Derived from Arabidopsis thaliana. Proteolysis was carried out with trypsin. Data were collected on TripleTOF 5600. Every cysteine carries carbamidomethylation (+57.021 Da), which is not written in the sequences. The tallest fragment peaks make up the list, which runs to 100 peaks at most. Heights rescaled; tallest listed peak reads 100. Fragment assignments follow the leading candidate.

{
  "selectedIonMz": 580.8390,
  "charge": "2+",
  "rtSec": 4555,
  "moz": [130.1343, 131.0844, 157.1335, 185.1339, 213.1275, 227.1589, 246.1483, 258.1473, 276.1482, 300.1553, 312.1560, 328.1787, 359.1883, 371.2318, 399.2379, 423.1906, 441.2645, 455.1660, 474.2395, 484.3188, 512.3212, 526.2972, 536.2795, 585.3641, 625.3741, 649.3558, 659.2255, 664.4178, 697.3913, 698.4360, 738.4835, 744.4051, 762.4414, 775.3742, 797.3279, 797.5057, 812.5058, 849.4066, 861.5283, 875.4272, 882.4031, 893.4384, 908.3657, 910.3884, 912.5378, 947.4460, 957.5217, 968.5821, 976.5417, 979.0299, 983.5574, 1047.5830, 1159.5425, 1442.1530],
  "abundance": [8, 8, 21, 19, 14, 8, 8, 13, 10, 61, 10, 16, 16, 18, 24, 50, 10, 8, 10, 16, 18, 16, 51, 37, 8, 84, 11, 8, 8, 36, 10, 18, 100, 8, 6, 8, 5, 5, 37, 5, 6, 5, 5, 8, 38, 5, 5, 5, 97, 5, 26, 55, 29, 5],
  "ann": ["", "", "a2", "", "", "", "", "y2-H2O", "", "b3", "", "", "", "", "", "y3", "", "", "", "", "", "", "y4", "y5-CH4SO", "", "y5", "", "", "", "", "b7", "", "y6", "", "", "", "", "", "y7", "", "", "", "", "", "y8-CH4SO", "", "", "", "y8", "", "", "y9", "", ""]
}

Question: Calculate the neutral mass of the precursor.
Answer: Multiplying (m/z − 1.00728) by 2 gives a neutral mass of 1159.663 Da.

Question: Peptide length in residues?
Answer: Its length is 10 residues.

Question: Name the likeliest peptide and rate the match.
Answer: IADVLLLM(ox)EK, 99%

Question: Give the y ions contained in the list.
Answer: y3, y4, y5, y6, y7, y8 and y9.

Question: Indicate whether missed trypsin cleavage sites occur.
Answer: No missed cleavages.